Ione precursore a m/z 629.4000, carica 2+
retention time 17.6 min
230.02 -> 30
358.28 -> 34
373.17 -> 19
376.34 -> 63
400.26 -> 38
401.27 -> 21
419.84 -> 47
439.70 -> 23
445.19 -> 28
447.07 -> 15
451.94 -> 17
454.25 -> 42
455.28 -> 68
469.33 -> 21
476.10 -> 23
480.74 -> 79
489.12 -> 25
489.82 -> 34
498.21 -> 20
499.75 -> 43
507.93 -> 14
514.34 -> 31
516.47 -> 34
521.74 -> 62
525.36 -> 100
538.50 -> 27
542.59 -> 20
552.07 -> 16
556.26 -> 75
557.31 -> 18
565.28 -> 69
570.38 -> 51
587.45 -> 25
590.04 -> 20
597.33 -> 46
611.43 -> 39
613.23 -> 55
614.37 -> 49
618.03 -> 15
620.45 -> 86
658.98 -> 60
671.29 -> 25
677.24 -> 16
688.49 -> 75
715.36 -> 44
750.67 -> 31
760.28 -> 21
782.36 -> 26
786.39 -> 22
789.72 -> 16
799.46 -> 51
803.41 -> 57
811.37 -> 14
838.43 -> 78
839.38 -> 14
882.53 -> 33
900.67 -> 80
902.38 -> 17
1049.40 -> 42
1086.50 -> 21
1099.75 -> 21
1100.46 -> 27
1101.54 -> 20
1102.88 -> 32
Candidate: K[TMT6plex]PDQAIK[TMT6plex] - leaning, 65%
Labelled peaks:
230.02 -> 30 ?
358.28 -> 34 y1-H2O
373.17 -> 19 ?
376.34 -> 63 y1
400.26 -> 38 ?
401.27 -> 21 ?
419.84 -> 47 ?
439.70 -> 23 ?
445.19 -> 28 ?
447.07 -> 15 ?
451.94 -> 17 ?
454.25 -> 42 ?
455.28 -> 68 b2
469.33 -> 21 ?
476.10 -> 23 ?
480.74 -> 79 ?
489.12 -> 25 ?
489.82 -> 34 ?
498.21 -> 20 ?
499.75 -> 43 ?
507.93 -> 14 ?
514.34 -> 31 ?
516.47 -> 34 ?
521.74 -> 62 ?
525.36 -> 100 ?
538.50 -> 27 ?
542.59 -> 20 ?
552.07 -> 16 ?
556.26 -> 75 ?
557.31 -> 18 ?
565.28 -> 69 ?
570.38 -> 51 b3
587.45 -> 25 ?
590.04 -> 20 ?
597.33 -> 46 ?
611.43 -> 39 ?
613.23 -> 55 ?
614.37 -> 49 ?
618.03 -> 15 ?
620.45 -> 86 parent-H2O^2
658.98 -> 60 ?
671.29 -> 25 ?
677.24 -> 16 ?
688.49 -> 75 y4
715.36 -> 44 ?
750.67 -> 31 ?
760.28 -> 21 ?
782.36 -> 26 ?
786.39 -> 22 ?
789.72 -> 16 ?
799.46 -> 51 ?
803.41 -> 57 y5
811.37 -> 14 ?
838.43 -> 78 ?
839.38 -> 14 ?
882.53 -> 33 b6
900.67 -> 80 y6
902.38 -> 17 ?
1049.40 -> 42 ?
1086.50 -> 21 ?
1099.75 -> 21 ?
1100.46 -> 27 ?
1101.54 -> 20 ?
1102.88 -> 32 ?

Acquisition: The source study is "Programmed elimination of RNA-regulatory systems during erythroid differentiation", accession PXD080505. The study covers Homo sapiens and Mus musculus. Sample conditions: material: sorted blood reticulocytes; method: TMT multiplexed, SPS-MS3 with FAIMS; fraction: BPRP fraction 12. Proteolytic enzyme: trypsin. The data were collected using CID fragmentation. Fragments were measured at unit resolution, so match them within 0.5 m/z.